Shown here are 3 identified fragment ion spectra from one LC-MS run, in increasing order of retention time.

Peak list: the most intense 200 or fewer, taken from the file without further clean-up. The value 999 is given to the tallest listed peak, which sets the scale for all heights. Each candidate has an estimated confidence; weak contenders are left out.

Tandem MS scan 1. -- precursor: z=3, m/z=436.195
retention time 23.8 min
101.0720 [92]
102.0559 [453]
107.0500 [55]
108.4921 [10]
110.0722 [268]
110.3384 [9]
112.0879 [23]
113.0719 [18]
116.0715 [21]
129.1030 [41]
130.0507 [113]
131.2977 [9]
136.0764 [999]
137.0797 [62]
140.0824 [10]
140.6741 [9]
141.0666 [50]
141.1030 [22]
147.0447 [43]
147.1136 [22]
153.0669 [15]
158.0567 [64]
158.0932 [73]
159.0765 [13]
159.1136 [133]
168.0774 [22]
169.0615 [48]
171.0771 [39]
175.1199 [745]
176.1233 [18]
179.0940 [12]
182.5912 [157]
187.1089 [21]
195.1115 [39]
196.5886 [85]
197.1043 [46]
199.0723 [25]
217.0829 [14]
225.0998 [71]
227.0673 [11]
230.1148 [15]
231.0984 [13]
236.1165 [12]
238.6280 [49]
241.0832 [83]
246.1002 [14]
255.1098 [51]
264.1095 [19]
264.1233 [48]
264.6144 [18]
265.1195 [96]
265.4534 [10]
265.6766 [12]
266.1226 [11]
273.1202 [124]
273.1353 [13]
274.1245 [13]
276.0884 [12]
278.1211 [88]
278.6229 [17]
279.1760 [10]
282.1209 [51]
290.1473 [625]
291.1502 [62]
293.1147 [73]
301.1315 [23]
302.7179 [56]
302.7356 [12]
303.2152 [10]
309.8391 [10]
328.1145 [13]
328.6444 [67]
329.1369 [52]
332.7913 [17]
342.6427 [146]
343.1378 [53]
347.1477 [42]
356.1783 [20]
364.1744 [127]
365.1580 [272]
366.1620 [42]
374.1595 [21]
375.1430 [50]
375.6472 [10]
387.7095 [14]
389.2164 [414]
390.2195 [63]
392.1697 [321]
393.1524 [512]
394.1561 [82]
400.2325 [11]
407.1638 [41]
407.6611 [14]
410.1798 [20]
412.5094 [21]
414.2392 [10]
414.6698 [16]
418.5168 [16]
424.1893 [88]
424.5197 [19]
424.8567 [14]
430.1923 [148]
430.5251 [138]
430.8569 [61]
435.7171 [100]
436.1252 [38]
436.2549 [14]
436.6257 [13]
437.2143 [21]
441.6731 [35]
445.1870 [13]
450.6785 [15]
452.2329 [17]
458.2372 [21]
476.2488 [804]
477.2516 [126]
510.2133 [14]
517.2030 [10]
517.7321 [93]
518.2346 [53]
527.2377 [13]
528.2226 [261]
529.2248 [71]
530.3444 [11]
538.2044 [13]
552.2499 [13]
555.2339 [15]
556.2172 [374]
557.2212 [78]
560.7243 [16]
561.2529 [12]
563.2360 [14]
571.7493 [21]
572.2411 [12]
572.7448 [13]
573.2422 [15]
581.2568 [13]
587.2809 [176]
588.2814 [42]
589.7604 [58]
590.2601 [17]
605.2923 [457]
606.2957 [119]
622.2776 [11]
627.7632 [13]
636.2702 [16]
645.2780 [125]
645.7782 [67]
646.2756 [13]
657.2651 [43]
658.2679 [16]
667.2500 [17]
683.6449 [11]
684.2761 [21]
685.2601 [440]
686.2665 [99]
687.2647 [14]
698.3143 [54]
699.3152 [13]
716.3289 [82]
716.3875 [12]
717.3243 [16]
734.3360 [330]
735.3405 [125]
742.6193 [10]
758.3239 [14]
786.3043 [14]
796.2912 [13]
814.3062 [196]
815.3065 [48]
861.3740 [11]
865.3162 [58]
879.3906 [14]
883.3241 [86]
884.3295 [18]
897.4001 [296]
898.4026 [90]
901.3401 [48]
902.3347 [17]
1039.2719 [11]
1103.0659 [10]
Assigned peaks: 101.0720 = a1, 102.0559 = immonium E, 110.0722 = immonium H, 112.0879 = immonium R-17, 136.0764 = immonium Y, 137.0797 = immonium Y isotope, 158.0932 = a2, 159.1136 = internal SV-28, 168.0774 = b2-18, 169.0615 = b2-17, 175.1199 = y1, 176.1233 = y1 isotope, 187.1089 = internal SV, 195.1115 = y3^2+, 196.5886 = b4-18^2+, 197.1043 = internal SH-28, 199.0723 = internal Q[Deamidated]S-18, 217.0829 = internal Q[Deamidated]S, 225.0998 = internal SH, 230.1148 = y4-17^2+, 238.6280 = y4^2+, 255.1098 = b3-18, 264.1095 = internal GSH-18, 265.1195 = internal YE-28, 266.1226 = internal YE-28 isotope, 273.1202 = b3, 273.1353 = internal HY-28, 274.1245 = b3 isotope, 278.1211 = b5-18^2+, 278.6229 = b5-18^2+ isotope, 282.1209 = internal GSH, 290.1473 = y2, 291.1502 = y2 isotope, 293.1147 = internal YE, 301.1315 = internal HY, 342.6427 = b6-18^2+, 343.1378 = b6-17^2+, 389.2164 = y3, 390.2195 = y3 isotope, 392.1697 = b4-18, 393.1524 = b4-17, 394.1561 = b4-17 isotope, 407.1638 = b7-18^2+, 410.1798 = b4, 430.1923 = p-18^3+, 430.5251 = p-18^3+ isotope, 430.8569 = p-18^3+ 2nd isotope, 445.1870 = internal GSHY, 450.6785 = b8-18^2+, 458.2372 = y4-18, 476.2488 = y4, 477.2516 = y4 isotope, 517.2030 = internal SHYE, 517.7321 = y8^2+, 518.2346 = y8^2+ isotope, 552.2499 = y9-18^2+, 555.2339 = b5-18, 556.2172 = b5-17, 557.2212 = b5-17 isotope, 561.2529 = y9^2+, 573.2422 = b5, 587.2809 = y5-18, 588.2814 = y5-18 isotope, 589.7604 = y10^2+, 590.2601 = y10^2+ isotope, 605.2923 = y5, 606.2957 = y5 isotope, 684.2761 = b6-18, 685.2601 = b6-17, 686.2665 = b6-17 isotope, 687.2647 = b6-17 2nd isotope, 716.3289 = y6-18, 734.3360 = y6, 735.3405 = y6 isotope, 814.3062 = b7-17, 815.3065 = b7-17 isotope, 879.3906 = y7-18, 897.4001 = y7, 898.4026 = y7 isotope, 901.3401 = b8-17
Plausible peptides:
  QGSHYEQ[Deamidated]SVDR, probability 99%
PTMs: deamidation on Q7; Calculated monoisotopic mass: 1305.5586 Da; Bonds covered: 10 of 10

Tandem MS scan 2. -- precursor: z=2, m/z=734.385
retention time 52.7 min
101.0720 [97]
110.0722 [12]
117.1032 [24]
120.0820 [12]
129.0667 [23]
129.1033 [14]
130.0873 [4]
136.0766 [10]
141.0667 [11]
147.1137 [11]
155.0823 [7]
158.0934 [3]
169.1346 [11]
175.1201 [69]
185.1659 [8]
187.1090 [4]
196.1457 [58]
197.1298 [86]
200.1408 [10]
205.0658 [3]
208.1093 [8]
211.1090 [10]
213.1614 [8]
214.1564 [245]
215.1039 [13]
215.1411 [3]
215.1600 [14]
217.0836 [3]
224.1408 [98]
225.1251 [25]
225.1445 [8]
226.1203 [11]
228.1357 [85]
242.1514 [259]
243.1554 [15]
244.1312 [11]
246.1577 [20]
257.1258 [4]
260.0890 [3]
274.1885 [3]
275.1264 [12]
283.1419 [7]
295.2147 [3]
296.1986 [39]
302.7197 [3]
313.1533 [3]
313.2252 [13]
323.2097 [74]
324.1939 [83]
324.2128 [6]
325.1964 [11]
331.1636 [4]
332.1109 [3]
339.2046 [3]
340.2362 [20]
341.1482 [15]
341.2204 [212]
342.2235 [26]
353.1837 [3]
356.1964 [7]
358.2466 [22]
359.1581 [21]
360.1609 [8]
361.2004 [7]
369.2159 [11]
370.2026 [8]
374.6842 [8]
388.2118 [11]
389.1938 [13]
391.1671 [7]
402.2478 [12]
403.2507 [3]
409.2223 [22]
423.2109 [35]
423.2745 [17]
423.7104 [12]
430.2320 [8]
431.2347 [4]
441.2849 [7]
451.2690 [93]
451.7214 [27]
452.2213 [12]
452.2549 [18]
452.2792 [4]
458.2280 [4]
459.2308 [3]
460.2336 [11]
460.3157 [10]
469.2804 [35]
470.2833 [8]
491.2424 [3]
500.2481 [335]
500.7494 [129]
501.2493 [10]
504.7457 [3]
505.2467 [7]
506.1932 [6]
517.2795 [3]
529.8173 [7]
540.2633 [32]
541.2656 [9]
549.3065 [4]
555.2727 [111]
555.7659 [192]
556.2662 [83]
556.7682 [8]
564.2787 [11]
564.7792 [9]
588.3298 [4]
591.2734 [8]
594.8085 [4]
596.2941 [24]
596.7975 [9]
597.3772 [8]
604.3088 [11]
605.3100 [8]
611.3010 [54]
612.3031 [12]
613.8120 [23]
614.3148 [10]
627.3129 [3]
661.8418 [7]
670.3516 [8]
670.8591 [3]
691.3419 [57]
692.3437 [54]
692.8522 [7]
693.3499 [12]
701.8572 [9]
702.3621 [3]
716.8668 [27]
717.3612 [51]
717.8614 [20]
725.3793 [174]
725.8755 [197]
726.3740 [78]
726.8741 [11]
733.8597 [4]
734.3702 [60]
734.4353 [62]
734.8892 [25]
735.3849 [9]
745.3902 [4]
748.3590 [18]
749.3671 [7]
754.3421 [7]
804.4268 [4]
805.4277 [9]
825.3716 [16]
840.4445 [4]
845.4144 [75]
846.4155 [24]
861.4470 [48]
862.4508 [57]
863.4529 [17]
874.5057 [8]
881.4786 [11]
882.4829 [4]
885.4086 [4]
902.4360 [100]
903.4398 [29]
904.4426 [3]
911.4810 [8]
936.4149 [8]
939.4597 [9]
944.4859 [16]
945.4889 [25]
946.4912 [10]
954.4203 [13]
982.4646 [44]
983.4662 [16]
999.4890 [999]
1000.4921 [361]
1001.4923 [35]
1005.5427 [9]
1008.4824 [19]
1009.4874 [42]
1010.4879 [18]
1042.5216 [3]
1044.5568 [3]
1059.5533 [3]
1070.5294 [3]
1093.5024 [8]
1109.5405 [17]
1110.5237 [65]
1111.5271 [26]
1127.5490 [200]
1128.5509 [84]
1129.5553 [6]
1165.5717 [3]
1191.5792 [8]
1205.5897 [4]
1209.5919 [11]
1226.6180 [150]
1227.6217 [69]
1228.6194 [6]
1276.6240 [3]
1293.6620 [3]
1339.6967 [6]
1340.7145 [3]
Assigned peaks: 101.0720 = a1, 110.0722 = immonium H, 136.0766 = immonium Y, 155.0823 = internal PG, 158.0934 = y1-17, 175.1201 = y1, 185.1659 = internal LV-28, 200.1408 = internal VQ-28, 213.1614 = internal LV, 214.1564 = a2, 215.1600 = a2 isotope, 224.1408 = b2-18, 225.1251 = b2-17, 225.1445 = b2-18 isotope, 226.1203 = internal QP, 228.1357 = internal VQ, 242.1514 = b2, 243.1554 = b2 isotope, 246.1577 = y2, 283.1419 = internal QPG, 313.2252 = a3, 323.2097 = b3-18, 324.1939 = b3-17, 324.2128 = b3-18 isotope, 325.1964 = b3-17 isotope, 341.2204 = b3, 342.2235 = b3 isotope, 374.6842 = y6^2+, 389.1938 = internal PGPH, 409.2223 = y3, 423.2109 = y7^2+, 423.7104 = y7^2+ isotope, 441.2849 = a4, 451.2690 = b4-18, 451.7214 = y8^2+, 452.2213 = y8^2+ isotope, 452.2549 = b4-17, 460.2336 = internal PGPHA, 469.2804 = b4, 470.2833 = b4 isotope, 500.2481 = y9^2+, 500.7494 = y9^2+ isotope, 501.2493 = y9^2+ 2nd isotope, 540.2633 = y4, 541.2656 = y4 isotope, 549.3065 = b5-17, 555.7659 = y10-17^2+, 556.2662 = y10-17^2+ isotope, 556.7682 = y10-17^2+ 2nd isotope, 564.2787 = y10^2+, 564.7792 = y10^2+ isotope, 591.2734 = internal PGPHAM, 611.3010 = y5, 612.3031 = y5 isotope, 613.8120 = y11^2+, 614.3148 = y11^2+ isotope, 661.8418 = y12-17^2+, 670.3516 = y12^2+, 670.8591 = y12^2+ isotope, 725.3793 = p-18^2+, 725.8755 = p-17^2+, 726.3740 = p-17^2+ isotope, 726.8741 = p-17^2+ 2nd isotope, 748.3590 = y6, 749.3671 = y6 isotope, 840.4445 = b8-17, 845.4144 = y7, 846.4155 = y7 isotope, 885.4086 = y8-17, 902.4360 = y8, 903.4398 = y8 isotope, 904.4426 = y8 2nd isotope, 911.4810 = b9-17, 982.4646 = y9-17, 983.4662 = y9-17 isotope, 999.4890 = y9, 1000.4921 = y9 isotope, 1001.4923 = y9 2nd isotope, 1042.5216 = b10-17, 1059.5533 = b10, 1110.5237 = y10-17, 1111.5271 = y10-17 isotope, 1127.5490 = y10, 1128.5509 = y10 isotope, 1129.5553 = y10 2nd isotope, 1205.5897 = b11-17, 1209.5919 = y11-17, 1226.6180 = y11, 1227.6217 = y11 isotope, 1228.6194 = y11 2nd isotope, 1276.6240 = b12-17, 1339.6967 = y12
Plausible peptides:
  QLVQPGPHAMYAR, probability 99%
PTMs: none; Calculated monoisotopic mass: 1466.7453 Da; Bonds covered: 12 of 12

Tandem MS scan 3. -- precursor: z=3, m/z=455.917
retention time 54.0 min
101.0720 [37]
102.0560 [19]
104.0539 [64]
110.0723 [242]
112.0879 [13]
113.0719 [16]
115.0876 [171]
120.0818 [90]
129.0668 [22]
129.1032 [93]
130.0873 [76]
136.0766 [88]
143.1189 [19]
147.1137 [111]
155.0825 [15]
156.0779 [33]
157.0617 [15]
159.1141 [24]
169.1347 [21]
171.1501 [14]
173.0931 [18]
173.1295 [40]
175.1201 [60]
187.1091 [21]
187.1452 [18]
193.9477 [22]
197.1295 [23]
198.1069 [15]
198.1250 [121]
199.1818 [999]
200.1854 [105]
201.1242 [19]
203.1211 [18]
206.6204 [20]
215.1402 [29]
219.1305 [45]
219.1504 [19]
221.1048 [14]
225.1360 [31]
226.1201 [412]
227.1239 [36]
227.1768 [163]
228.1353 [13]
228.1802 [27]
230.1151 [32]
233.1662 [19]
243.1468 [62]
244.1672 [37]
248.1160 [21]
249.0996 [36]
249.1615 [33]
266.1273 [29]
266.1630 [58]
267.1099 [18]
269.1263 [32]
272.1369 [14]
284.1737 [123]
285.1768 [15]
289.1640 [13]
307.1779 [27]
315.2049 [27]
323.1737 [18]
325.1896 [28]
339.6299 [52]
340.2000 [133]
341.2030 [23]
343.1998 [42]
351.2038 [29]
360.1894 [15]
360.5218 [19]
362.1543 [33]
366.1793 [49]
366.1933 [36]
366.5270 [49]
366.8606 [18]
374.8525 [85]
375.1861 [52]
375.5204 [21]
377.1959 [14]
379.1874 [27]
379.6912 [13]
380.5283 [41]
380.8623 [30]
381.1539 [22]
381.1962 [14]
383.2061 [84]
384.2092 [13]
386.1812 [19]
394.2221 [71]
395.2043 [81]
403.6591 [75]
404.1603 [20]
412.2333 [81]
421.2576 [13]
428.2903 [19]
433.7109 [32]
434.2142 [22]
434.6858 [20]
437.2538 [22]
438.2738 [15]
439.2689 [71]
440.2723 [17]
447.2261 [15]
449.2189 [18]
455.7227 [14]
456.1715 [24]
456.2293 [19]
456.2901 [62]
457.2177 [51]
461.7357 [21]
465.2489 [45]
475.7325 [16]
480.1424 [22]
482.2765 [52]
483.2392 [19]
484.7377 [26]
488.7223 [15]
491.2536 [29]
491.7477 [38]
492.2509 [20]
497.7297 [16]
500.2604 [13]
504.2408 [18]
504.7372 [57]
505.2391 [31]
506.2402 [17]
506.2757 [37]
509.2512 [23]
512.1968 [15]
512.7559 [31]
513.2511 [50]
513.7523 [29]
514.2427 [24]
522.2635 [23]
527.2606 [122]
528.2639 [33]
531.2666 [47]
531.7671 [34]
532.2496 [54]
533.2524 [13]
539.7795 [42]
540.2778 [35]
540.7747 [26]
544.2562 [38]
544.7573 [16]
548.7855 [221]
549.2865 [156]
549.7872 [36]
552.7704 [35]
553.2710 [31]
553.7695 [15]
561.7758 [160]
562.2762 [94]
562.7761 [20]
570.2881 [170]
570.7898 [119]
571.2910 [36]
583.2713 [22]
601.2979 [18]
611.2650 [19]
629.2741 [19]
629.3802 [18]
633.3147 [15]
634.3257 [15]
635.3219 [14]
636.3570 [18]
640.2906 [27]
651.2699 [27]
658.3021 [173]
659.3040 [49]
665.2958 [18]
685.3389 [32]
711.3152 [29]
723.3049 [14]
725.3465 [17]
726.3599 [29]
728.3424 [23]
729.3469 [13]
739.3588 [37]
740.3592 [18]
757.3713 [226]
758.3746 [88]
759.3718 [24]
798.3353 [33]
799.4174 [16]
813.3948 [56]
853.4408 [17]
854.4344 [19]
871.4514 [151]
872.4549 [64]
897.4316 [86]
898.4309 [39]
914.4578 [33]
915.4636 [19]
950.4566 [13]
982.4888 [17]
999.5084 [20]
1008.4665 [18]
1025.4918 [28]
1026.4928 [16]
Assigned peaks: 101.0720 = immonium Q, 104.0539 = immonium M, 110.0723 = immonium H, 129.1032 = y1-18, 130.0873 = y1-17, 147.1137 = y1, 198.1069 = y3-17^2+, 198.1250 = internal PQ-28, 199.1818 = a2, 200.1854 = a2 isotope, 206.6204 = y3^2+, 226.1201 = internal PQ, 227.1239 = internal PQ isotope, 227.1768 = b2, 228.1802 = b2 isotope, 266.1273 = internal QH, 266.1630 = y2-18, 284.1737 = y2, 285.1768 = y2 isotope, 379.1874 = y6^2+, 379.6912 = y6^2+ isotope, 380.5283 = y9^3+, 380.8623 = y9^3+ isotope, 381.1539 = internal DQH, 381.1962 = y9^3+ 2nd isotope, 383.2061 = internal PQR[Deamidated], 384.2092 = internal PQR[Deamidated] isotope, 394.2221 = y3-18, 395.2043 = y3-17, 412.2333 = y3, 449.2189 = y7-17^2+, 482.2765 = internal PQR[Deamidated]V, 509.2512 = y4-18, 512.1968 = internal MDQH, 512.7559 = y8-18^2+, 513.2511 = y8-17^2+, 513.7523 = y8-17^2+ isotope, 527.2606 = y4, 528.2639 = y4 isotope, 561.7758 = y9-17^2+, 562.2762 = y9-17^2+ isotope, 562.7761 = y9-17^2+ 2nd isotope, 570.2881 = y9^2+, 570.7898 = y9^2+ isotope, 571.2910 = y9^2+ 2nd isotope, 640.2906 = y5-18, 658.3021 = y5, 659.3040 = y5 isotope, 728.3424 = internal PQR[Deamidated]VMD, 729.3469 = internal PQR[Deamidated]VMD isotope, 739.3588 = y6-18, 740.3592 = y6-18 isotope, 757.3713 = y6, 758.3746 = y6 isotope, 759.3718 = y6 2nd isotope, 897.4316 = y7-17, 898.4309 = y7-17 isotope, 914.4578 = y7, 915.4636 = y7 isotope, 1025.4918 = y8-17, 1026.4928 = y8-17 isotope
Plausible peptides:
  LIPQR[Deamidated]VMDQHK, probability 90%
  LIPQ[Deamidated]RVMDQHK, probability 5%
Positional isomers that this scan does not fully resolve.
PTMs: citrullination on R5; Calculated monoisotopic mass: 1364.7235 Da; Bonds covered: 8 of 10

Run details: The sample originates from Homo sapiens. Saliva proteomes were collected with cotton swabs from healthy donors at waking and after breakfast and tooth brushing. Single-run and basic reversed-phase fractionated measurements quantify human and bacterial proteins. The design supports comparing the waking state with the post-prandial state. Sample details: material: saliva; clinical group: healthy; fraction: 2. Proteolysis was carried out with trypsin. Spectra were acquired by HCD fragmentation.